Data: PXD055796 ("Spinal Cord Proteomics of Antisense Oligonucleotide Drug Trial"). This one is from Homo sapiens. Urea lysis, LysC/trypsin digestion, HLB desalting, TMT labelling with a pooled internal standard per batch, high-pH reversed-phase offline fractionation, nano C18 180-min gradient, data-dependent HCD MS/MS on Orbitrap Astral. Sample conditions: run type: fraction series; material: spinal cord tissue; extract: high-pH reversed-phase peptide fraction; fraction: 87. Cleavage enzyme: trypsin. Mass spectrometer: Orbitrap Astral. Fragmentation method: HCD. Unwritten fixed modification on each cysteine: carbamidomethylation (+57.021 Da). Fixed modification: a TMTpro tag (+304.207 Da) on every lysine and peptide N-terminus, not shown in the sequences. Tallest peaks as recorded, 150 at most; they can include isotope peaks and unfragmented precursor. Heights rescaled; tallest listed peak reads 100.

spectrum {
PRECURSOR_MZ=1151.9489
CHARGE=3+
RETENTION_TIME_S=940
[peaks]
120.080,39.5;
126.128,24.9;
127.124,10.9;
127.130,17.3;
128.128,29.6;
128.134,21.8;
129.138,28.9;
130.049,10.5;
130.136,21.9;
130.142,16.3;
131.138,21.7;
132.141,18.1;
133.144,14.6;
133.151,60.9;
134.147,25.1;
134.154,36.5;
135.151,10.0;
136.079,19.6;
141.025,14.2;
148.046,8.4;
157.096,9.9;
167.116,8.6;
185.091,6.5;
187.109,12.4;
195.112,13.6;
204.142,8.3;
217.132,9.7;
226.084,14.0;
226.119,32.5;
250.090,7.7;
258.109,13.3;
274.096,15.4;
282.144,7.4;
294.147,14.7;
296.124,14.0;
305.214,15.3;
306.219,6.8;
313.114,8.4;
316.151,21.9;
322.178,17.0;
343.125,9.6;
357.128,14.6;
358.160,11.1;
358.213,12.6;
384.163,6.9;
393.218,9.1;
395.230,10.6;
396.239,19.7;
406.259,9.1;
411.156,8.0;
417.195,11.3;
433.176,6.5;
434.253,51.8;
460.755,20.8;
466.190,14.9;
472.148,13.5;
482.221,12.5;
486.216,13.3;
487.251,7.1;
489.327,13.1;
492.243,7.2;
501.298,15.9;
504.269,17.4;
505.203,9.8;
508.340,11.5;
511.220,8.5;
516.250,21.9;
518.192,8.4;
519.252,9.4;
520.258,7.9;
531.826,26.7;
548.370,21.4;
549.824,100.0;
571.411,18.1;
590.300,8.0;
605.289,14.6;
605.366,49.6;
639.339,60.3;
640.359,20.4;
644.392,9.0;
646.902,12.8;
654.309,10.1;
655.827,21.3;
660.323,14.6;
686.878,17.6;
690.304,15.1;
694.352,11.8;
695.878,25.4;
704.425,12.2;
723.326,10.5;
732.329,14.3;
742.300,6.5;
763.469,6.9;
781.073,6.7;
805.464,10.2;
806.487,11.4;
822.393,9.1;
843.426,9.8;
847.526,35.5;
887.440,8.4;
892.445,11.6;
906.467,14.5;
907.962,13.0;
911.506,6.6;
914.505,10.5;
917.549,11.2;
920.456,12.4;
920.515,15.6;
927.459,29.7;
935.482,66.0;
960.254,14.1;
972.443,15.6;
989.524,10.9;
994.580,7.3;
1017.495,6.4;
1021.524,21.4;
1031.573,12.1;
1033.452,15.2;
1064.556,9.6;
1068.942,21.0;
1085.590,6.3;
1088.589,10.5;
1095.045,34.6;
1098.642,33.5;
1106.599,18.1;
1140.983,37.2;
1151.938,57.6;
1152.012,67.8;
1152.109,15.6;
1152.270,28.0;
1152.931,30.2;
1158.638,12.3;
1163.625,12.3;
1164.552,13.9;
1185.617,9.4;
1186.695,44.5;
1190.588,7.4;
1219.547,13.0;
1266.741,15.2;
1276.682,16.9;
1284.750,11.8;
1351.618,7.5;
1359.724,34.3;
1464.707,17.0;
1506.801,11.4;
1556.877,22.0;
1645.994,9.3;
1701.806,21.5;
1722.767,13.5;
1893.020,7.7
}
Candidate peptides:
1. EPLFESVTSLDSFGNLEVSPPVTVN[-17.0265]GK [40%]
2. anything else [60%]
Peak identities: 120.080: imm(F), 126.128: reporter ion, 127.124: reporter ion, 127.130: reporter ion, 128.128: reporter ion, 128.134: reporter ion, 129.138: reporter ion, 130.136: reporter ion, 130.142: reporter ion, 131.138: reporter ion, 132.141: reporter ion, 133.144: reporter ion, 133.151: reporter ion, 134.147: reporter ion, 134.154: reporter ion, 135.151: reporter ion, 282.144: internal SPP, 305.214: whole tag, 306.219: whole tag isotope, 316.151: internal ESV, 358.213: internal PLF, 395.230: internal PPVT, 406.259: a1, 417.195: internal ESVT, 434.253: b1, 487.251: internal PLFE, 501.298: y7^2+, 508.340: y2, 549.824: y8^2+, 605.366: y3, 644.392: b3, 704.425: y4, 805.464: y5, 914.505: y15-NH3^2+, 920.515: b5, 989.524: b6-H2O, 1088.589: b7-H2O, 1098.642: y8, 1106.599: b7, 1151.938: precursor^3+, 1152.270: precursor^3+ isotope, 1266.741: y10-H2O, 1276.682: b9-H2O, 1284.750: y10